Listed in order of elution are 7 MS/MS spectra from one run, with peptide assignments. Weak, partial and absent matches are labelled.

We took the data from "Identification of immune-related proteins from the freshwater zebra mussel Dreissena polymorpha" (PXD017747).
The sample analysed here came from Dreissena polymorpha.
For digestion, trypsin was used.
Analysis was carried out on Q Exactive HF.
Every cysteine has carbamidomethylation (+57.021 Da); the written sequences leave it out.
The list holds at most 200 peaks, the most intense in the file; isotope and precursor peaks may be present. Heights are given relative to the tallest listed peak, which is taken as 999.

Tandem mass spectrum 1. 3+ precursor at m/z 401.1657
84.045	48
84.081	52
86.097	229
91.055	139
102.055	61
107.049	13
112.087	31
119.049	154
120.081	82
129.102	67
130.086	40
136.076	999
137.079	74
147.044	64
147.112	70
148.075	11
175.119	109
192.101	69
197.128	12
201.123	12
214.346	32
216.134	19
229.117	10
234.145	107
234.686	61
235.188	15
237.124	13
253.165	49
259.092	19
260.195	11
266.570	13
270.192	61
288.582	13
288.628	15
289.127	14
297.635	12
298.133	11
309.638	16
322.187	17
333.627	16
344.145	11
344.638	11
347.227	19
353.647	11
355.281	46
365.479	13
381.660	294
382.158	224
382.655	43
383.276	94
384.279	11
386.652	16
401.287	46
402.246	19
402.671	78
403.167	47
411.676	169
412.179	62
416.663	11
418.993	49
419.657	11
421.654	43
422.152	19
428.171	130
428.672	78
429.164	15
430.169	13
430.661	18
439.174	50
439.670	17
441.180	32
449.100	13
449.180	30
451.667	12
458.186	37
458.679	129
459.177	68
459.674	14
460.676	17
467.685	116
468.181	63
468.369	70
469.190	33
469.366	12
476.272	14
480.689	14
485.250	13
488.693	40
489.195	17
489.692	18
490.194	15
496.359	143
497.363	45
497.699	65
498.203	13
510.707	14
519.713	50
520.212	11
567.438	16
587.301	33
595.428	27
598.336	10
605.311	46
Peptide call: YTDGEIYFR with a calcium ion in place of two protons (+37.947 Da); the site is not settled
Probability: 75%
Ion assignments:
- L/I immonium, 86.097
- R-NH3 immonium, 112.087
- F immonium, 120.081
- Y immonium, 136.076
- Y immonium+i, 137.079
- y1, 175.119
- a2, 237.124
- y2, 322.187
- y6-NH3^2, 403.167
- y6^2, 411.676
- y6^2+i, 412.179
- y7-NH3^2, 460.676
- y7^2, 469.190
- y3, 485.250
- y8-H2O^2, 510.707
- y8^2, 519.713
- y8^2+i, 520.212
- y4, 598.336

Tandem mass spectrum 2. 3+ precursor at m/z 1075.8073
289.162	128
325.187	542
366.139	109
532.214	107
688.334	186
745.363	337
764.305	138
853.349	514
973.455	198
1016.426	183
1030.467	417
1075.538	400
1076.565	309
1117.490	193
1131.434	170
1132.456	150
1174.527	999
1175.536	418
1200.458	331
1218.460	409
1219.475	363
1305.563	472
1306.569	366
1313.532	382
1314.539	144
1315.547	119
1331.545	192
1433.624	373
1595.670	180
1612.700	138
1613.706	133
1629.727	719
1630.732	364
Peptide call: SGYHSSYAYDSIYTPVQMGSGGGNGPSSQGGR selected as M+1
Probability: 99%
Intensity explained: 87% | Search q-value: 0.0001 | Organism: Dreissena polymorpha
Ion assignments:
- y3, 289.162
- internal PVQ, 325.187
- b5, 532.214
- y7, 688.334
- y8, 745.363
- b7-H2O, 764.305
- b8, 853.349
- y11, 973.455
- b9, 1016.426
- y12, 1030.467
- y13, 1117.490
- b10, 1131.434
- y14, 1174.527
- y14+i, 1175.536
- b11-H2O, 1200.458
- b11, 1218.460
- y15, 1305.563
- y15+i, 1306.569
- b12-H2O, 1313.532
- b12-H2O+i, 1314.539
- b12-H2O+2i, 1315.547
- b12, 1331.545
- y16, 1433.624
- b14, 1595.670
- y18-NH3, 1612.700
- y18-NH3+i, 1613.706
- y18, 1629.727
- y18+i, 1630.732

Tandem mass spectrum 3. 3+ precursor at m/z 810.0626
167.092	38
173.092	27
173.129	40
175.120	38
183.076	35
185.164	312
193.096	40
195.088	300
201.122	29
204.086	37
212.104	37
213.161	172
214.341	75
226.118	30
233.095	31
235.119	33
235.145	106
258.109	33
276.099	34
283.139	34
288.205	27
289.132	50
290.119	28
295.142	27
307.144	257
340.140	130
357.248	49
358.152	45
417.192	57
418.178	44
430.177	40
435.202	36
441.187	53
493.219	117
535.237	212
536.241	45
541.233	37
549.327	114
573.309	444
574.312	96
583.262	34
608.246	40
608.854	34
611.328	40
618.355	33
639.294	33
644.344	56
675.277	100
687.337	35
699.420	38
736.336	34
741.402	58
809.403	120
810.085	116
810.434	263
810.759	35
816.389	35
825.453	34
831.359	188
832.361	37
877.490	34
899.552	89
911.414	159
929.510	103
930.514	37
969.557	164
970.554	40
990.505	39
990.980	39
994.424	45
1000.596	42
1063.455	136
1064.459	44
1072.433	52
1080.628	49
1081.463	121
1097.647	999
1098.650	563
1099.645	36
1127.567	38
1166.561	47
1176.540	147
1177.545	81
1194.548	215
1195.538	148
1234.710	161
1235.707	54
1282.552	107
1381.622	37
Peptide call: VLFSADGDKLVENQTGNGFQCK selected as M+1
Probability: 90%
Intensity explained: 15% | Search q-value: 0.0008 | Organism: Dreissena polymorpha
Ion assignments:
- a2, 185.164
- b2, 213.161
- y2-H2O, 289.132
- y2-NH3, 290.119
- y2, 307.144
- y3-H2O, 417.192
- y3-NH3, 418.178
- y3, 435.202
- y5, 639.294
- y8, 911.414
- y11, 1282.552
- y12, 1381.622

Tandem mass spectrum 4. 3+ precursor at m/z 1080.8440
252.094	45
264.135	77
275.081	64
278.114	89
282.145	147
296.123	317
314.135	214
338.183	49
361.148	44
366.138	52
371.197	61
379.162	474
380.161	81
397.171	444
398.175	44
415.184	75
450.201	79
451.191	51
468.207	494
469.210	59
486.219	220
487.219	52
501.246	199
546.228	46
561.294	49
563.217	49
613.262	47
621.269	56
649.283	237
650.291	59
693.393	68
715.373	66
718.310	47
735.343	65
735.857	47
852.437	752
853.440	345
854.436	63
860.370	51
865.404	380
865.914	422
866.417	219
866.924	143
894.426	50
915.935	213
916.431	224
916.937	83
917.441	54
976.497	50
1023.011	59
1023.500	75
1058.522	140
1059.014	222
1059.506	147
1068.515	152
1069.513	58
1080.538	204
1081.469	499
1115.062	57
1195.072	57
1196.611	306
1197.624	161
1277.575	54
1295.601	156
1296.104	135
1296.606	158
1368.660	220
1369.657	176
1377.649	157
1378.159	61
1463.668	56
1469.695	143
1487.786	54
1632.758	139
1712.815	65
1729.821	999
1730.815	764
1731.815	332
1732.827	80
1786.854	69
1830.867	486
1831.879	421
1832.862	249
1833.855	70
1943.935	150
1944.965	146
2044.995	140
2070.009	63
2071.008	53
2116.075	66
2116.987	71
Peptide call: DPTTAYSNCIATITPYTGDKTDHTIYYR selected as M+2
Probability: 95%
Could also be: DPTTAYSN[+0.9840]CIATITPYTGDKTDHTIYYR selected as M+1 (prob. 5%)
Intensity explained: 70% | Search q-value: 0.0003 | Organism: Dreissena polymorpha
Ion assignments for the first candidate:
- internal NC, 275.081
- b3-H2O, 296.123
- b3, 314.135
- y2, 338.183
- b4-H2O, 397.171
- b4-H2O+i, 398.175
- b4, 415.184
- b5-H2O, 468.207
- b5-H2O+i, 469.210
- b5, 486.219
- b5+i, 487.219
- y3, 501.246
- b6, 649.283
- b6+i, 650.291
- y5, 715.373
- b7-H2O, 718.310
- y12^2, 735.343
- y6, 852.437
- y6+i, 853.440
- y14^2, 865.404
- y15^2, 915.935
- y15^2+i, 916.431
- y15^2+2i, 916.937
- y15^2+3i, 917.441
- y17^2, 1023.011
- y18^2, 1058.522
- y18^2+i, 1059.014
- y8, 1068.515
- y8+i, 1069.513
- y19^2, 1115.062
- y20^2, 1195.072
- y9, 1196.611
- y9+i, 1197.624
- y22^2, 1295.601
- y22^2+i, 1296.104
- y22^2+2i, 1296.606
- y11, 1368.660
- y11+i, 1369.657
- y12, 1469.695
- y13, 1632.758
- y14-NH3, 1712.815
- y14, 1729.821
- y14+i, 1730.815
- y14+2i, 1731.815
- y14+3i, 1732.827
- y15, 1830.867
- y15+i, 1831.879
- y16, 1943.935
- y17, 2044.995
- y18, 2116.075

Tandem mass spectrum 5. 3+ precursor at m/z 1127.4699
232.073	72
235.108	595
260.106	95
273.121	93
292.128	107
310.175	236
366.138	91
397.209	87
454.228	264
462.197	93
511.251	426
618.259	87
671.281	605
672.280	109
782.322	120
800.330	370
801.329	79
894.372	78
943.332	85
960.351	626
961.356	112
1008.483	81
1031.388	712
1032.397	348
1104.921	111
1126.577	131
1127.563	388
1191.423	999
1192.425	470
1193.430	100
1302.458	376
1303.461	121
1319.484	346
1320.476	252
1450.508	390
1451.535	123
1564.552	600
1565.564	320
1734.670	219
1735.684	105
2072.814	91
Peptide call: YAGNTQFEIFHSSYGINMQCACECGGSYK selected as M+1
Probability: 90%
Could also be: YAGN[+0.9840]TQFEIFHSSYGINMQCACECGGSYK (prob. 5%)
Intensity explained: 91% | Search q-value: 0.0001 | Organism: Dreissena polymorpha
Ion assignments for the first candidate:
- internal CA, 232.073
- b2, 235.108
- internal MQ, 260.106
- internal GNT, 273.121
- b3, 292.128
- y2, 310.175
- y3, 397.209
- y4, 454.228
- y5, 511.251
- b6-NH3, 618.259
- y6, 671.281
- y6+i, 672.280
- y7-H2O, 782.322
- y7, 800.330
- y7+i, 801.329
- b8-NH3, 894.372
- y8-NH3, 943.332
- y8, 960.351
- y8+i, 961.356
- y9, 1031.388
- y9+i, 1032.397
- y19^2, 1104.921
- y10, 1191.423
- y10+i, 1192.425
- y10+2i, 1193.430
- y11-NH3, 1302.458
- y11-NH3+i, 1303.461
- y11, 1319.484
- y11+i, 1320.476
- y12, 1450.508
- y13, 1564.552
- y13+i, 1565.564
- y15, 1734.670
- y15+i, 1735.684

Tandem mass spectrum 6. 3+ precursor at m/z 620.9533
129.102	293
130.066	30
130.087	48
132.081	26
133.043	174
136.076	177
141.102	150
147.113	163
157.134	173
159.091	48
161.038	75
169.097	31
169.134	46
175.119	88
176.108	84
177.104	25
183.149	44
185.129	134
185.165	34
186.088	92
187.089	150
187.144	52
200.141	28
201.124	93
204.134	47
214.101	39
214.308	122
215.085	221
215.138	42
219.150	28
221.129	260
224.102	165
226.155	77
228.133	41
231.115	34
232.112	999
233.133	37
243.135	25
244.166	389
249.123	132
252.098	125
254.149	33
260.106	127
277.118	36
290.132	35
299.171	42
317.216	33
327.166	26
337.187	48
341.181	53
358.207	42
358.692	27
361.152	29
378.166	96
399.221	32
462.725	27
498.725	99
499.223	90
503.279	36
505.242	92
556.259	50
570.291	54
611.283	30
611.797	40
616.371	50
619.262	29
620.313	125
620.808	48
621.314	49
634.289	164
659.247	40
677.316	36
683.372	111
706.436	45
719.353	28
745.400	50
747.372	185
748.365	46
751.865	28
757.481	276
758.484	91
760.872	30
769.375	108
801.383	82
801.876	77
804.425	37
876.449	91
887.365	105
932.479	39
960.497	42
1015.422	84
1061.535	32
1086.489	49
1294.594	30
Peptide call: CVTFEVEQVIEM[+15.9949]NPK + a sodium ion in place of a proton (+21.982 Da) (site open)
Probability: 90%
Ion assignments:
- y1-H2O, 129.102
- y1-NH3, 130.087
- a1, 133.043
- y1, 147.113
- y2-H2O, 226.155
- a2, 232.112
- y2, 244.166
- b2, 260.106
- y3-NH3, 341.181
- y3, 358.207
- b3, 361.152
- y4, 505.242
- y5-CH4SO, 570.291
- y5, 634.289
- b5, 659.247
- y11^2, 677.316
- y6-CH4SO, 683.372
- y6, 747.372
- y13-CH4SO^2, 769.375
- y13^2, 801.383
- b7, 887.365
- b8, 1015.422

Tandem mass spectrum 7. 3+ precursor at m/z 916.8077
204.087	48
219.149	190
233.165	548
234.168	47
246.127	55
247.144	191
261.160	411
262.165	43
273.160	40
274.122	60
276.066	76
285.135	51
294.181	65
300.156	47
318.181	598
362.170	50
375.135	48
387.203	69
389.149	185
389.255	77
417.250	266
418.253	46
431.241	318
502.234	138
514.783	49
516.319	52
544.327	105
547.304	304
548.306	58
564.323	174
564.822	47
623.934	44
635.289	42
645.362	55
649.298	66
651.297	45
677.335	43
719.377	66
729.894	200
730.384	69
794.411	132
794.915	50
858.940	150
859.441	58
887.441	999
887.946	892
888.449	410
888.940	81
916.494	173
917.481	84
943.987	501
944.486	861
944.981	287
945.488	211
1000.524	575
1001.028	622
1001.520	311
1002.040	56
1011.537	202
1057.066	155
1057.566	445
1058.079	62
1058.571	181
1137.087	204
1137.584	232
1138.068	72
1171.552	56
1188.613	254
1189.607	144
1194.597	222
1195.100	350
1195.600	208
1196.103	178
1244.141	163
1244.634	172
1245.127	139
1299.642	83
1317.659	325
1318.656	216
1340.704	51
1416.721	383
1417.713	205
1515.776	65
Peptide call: LFVDCILIGEETTEVPIRDALMGR selected as M+1
Probability: 99%
Intensity explained: 72% | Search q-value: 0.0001 | Organism: Dreissena polymorpha
Ion assignments:
- internal FV-CO, 219.149
- a2, 233.165
- a2+i, 234.168
- internal CI-CO, 246.127
- internal FV, 247.144
- b2, 261.160
- b2+i, 262.165
- internal CI, 274.122
- internal DC, 276.066
- internal IGE, 300.156
- internal FVD, 362.170
- internal VDC, 375.135
- internal DCI, 389.149
- internal DCIL, 502.234
- y9^2, 514.783
- y5, 547.304
- y5+i, 548.306
- y10^2, 564.323
- y10^2+i, 564.822
- b5, 635.289
- y13^2, 729.894
- y14^2, 794.411
- y14^2+i, 794.915
- y15^2, 858.940
- y15^2+i, 859.441
- y16^2, 887.441
- y16^2+i, 887.946
- y16^2+2i, 888.449
- y17^2, 943.987
- y17^2+i, 944.486
- y17^2+2i, 944.981
- y17^2+3i, 945.488
- y18^2, 1000.524
- y18^2+i, 1001.028
- y9-NH3, 1011.537
- y19^2, 1057.066
- y19^2+i, 1057.566
- y20^2, 1137.087
- y20^2+i, 1137.584
- y21^2, 1194.597
- y21^2+i, 1195.100
- y21^2+2i, 1195.600
- y21^2+3i, 1196.103
- y22^2, 1244.141
- y22^2+i, 1244.634
- y22^2+2i, 1245.127
- y23^2, 1317.659
- y12-NH3, 1340.704